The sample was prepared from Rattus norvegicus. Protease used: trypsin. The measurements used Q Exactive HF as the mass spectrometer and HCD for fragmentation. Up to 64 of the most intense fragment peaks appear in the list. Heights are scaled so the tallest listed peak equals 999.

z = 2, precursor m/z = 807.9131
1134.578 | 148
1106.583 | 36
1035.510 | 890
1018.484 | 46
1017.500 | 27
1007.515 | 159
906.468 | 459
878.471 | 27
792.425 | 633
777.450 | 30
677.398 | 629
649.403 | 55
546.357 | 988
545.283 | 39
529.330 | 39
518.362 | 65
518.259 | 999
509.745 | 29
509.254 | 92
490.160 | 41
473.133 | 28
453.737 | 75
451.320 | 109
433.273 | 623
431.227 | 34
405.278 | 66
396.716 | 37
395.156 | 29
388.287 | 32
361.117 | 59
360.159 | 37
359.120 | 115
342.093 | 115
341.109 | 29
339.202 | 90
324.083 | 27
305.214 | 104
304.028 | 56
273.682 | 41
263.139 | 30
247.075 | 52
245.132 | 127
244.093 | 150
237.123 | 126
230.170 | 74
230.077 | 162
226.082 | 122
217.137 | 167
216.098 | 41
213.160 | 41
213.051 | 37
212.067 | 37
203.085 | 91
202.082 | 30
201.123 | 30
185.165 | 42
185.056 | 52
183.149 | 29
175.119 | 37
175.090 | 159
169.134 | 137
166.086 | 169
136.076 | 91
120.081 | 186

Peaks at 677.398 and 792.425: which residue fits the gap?
Subtraction gives 115.027, which matches the residue mass of aspartate (D) (115.027).

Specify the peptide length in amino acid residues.
11 residues.

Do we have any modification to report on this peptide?
Yes, specifically a TMTpro tag on the N-terminus.

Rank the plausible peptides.
1. [+304.2071]-QLMDNEVLMAF (prob. 0.99)

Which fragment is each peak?
immonium F (120.081) | y(1) (166.086) | int. MA-CO (175.090) | int. VL-CO (185.165) | int. DN-CO (202.082) | int. MA (203.085) | int. VL (213.160) | int. NE-CO (216.098) | int. LM-CO (217.137) | int. NE-H2O (226.082) | int. DN (230.077) | y(2) (237.123) | int. NE (244.093) | int. LM (245.132) | int. MD (247.075) | cleaved tag (305.214) | int. DNE-H2O (341.109) | int. DNE (359.120) | int. LMD (360.159) | int. MDN (361.117) | a(1) (405.278) | b(1) (433.273) | int. MDNE (490.160) | a(2) (518.362) | b(2)-NH3 (529.330) | b(2) (546.357) | a(3) (649.403) | b(3) (677.398) | b(4) (792.425) | a(5) (878.471) | b(5) (906.468) | a(6) (1007.515) | b(6)-H2O (1017.500) | b(6)-NH3 (1018.484) | b(6) (1035.510) | a(7) (1106.583) | b(7) (1134.578)

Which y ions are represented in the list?
y1 and y2.

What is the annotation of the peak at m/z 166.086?
m/z 166.086, ion y(1), the last residue (F), charge 1+.

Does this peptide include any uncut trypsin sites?
None.

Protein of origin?
Microsomal glutathione S-transferase 1 (Mgst1, P08011), residues 6 to 16.